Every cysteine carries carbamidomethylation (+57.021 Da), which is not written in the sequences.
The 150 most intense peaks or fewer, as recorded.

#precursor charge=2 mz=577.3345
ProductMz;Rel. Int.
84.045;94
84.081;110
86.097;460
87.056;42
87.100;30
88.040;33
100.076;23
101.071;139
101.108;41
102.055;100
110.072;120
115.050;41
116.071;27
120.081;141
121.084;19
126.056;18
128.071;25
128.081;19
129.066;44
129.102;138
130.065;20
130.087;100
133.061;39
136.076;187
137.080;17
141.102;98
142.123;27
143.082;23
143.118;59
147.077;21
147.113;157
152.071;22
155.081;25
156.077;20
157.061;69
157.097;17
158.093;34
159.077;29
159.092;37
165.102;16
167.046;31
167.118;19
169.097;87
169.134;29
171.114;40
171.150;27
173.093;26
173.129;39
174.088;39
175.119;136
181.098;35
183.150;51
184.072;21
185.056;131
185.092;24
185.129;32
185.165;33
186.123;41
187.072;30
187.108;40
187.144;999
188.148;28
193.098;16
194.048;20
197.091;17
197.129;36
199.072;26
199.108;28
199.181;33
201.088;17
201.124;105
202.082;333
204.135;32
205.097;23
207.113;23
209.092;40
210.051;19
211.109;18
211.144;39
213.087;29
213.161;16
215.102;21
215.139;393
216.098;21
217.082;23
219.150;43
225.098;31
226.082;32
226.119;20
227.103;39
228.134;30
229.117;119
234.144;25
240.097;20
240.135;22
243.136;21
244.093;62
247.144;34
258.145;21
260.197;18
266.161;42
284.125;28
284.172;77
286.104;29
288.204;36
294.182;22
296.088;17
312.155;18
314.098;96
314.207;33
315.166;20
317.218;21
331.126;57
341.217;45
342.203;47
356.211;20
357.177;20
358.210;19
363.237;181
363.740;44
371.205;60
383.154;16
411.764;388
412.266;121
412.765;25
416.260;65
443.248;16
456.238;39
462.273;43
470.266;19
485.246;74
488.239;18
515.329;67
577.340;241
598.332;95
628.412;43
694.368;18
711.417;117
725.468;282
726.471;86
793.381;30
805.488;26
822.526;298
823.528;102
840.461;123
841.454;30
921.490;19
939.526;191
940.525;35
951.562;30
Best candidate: TIVELLNSHK
ID confidence: confident
Calculated monoisotopic mass: 1152.6503 Da; Precursor mass error: +3.6 ppm; Share of listed intensity explained: 38%; Cleavages seen: 8 of 9; Measured neutral mass: 1152.654 Da; Residues whose order the peaks leave open: T1-I2
Marked peaks: {"84.05": "E-H2O immonium", "84.08": "K-NH3 immonium", "86.10": "L/I immonium", "87.06": "N immonium", "87.10": "L/I immonium isotope", "101.11": "K immonium", "102.06": "E immonium", "110.07": "H immonium", "129.10": "y1-H2O+", "130.09": "y1-NH3+", "147.11": "y1+", "187.14": "a2+", "188.15": "a2+ isotope", "197.13": "b2-H2O+", "215.14": "b2+", "266.16": "y2-H2O+", "284.17": "y2+", "314.21": "b3+", "315.17": "int. LNS", "341.22": "int. LLN", "342.20": "int. IVE", "356.21": "y6++", "371.21": "y3+", "443.25": "b4+", "470.27": "y8++", "485.25": "y4+", "598.33": "y5+", "711.42": "y6+", "840.46": "y7+", "939.53": "y8+", "940.53": "y8+ isotope"}

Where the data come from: Species listed for the study: Caenorhabditis elegans and Homo sapiens. Proteins were cut into peptides with trypsin. Acquisition details: instrument Q Exactive HF, fragmentation HCD.